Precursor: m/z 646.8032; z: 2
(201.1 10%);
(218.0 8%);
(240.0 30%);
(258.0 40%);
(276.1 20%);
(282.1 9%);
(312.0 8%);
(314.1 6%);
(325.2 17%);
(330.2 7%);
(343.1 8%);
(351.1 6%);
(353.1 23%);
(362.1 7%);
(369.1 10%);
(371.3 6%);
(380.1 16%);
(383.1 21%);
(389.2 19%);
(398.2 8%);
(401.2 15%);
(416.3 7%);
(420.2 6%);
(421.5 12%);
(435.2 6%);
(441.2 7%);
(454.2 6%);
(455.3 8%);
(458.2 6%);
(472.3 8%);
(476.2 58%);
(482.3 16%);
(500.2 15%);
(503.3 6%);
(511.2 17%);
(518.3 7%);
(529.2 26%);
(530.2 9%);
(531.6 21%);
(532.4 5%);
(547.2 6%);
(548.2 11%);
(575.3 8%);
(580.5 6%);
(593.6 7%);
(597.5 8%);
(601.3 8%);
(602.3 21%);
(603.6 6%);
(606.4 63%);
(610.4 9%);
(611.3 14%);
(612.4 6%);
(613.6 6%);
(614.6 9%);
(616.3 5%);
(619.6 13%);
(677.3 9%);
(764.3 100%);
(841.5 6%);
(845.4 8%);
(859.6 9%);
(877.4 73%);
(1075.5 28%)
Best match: [Formyl]-SDGKISEQSDAK (80%) / something else (20%)
Fragment annotation: 201.1 is y2-NH3, 218.0 is y2, 330.2 is y6-H2O^2, 398.2 is b4-H2O, 416.3 is b4, 420.2 is y4, 503.3 is y9^2, 511.2 is b5-H2O, 529.2 is b5, 548.2 is y5, 616.3 is b6, 677.3 is y6, 764.3 is y7, 845.4 is a8, 877.4 is y8, 1075.5 is b10

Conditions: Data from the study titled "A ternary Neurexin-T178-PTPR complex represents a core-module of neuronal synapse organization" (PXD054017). Species listed for the study: Mus musculus and Rattus norvegicus. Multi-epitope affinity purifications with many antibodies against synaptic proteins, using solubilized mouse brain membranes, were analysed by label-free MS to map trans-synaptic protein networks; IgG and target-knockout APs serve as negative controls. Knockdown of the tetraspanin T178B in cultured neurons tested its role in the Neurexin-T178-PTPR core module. Sample conditions: material: brain membrane fraction; treatment: affinity purification with anti-NRX1A; method: Orbitrap Elite, CID top10. The protease used was trypsin. Expect fragment mass errors of up to 0.5 m/z.